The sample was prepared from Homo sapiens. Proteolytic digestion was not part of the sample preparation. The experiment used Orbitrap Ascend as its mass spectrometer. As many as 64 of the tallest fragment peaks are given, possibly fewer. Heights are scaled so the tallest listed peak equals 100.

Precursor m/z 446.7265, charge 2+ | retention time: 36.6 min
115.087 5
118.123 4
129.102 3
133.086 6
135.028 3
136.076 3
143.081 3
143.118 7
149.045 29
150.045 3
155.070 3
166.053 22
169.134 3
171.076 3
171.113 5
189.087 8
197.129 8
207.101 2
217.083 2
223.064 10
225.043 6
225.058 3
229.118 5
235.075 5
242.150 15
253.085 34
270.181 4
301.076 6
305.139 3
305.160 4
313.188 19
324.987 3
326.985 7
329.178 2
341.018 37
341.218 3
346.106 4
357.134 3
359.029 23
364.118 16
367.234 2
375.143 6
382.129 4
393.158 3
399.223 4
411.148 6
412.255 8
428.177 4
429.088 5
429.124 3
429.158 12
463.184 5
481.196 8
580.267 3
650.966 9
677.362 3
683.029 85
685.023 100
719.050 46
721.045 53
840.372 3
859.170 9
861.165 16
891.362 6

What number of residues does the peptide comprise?
9 amino acid residues.

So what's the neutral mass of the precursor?
The value is 891.438 Da, the product of (m/z − 1.00728) and 2.

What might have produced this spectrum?
AAVAVVESM[+15.9949] (confidence 0.99)

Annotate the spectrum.
- 166.053: y1
- 253.085: y2
- 382.129: y3
- 481.196: y4
- 580.267: y5
- 143.081: b2
- 242.150: b3
- 313.188: b4
- 412.255: b5
- 189.087: y2-CH4SO
- 235.075: y2-H2O
- 364.118: y3-H2O
- 463.184: y4-H2O
- 115.087: a2